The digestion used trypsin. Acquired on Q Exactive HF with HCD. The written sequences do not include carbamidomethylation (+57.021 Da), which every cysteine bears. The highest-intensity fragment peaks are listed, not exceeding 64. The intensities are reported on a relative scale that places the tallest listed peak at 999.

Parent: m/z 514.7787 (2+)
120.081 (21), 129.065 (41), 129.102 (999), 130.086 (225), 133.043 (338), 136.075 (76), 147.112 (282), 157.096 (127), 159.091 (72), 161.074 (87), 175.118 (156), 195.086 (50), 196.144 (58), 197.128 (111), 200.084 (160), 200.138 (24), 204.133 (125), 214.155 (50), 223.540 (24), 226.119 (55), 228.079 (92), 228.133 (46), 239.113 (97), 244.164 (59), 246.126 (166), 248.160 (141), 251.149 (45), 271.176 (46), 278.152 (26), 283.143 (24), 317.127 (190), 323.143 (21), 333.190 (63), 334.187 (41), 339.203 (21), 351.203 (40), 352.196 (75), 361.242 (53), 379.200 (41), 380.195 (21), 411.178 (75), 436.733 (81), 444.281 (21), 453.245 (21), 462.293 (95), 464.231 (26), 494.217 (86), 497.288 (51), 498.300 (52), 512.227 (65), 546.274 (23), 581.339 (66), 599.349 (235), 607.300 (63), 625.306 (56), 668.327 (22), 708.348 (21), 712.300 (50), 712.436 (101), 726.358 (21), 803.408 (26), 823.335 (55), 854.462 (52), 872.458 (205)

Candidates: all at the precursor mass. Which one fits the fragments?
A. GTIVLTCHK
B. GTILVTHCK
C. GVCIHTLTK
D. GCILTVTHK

Best fit: C

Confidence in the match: confident
Identified fragments: y1 at 147.112, y2 at 248.160, y3 at 361.242, y4 at 462.293, y5 at 599.349, y6 at 712.436, y7 at 872.458, y7^2+ at 436.733, b2 at 157.096, b3 at 317.127, y1-NH3 at 130.086, y4-H2O at 444.281, y5-H2O at 581.339, y7-H2O at 854.462, a2 at 129.102, int(HT) at 239.113, int(IH) at 251.149, int(IHT-H2O) at 334.187, int(IHT) at 352.196, int(CIH) at 411.178, int(HTLT) at 453.245, int(CIHT) at 512.227, imm C(cam) at 133.043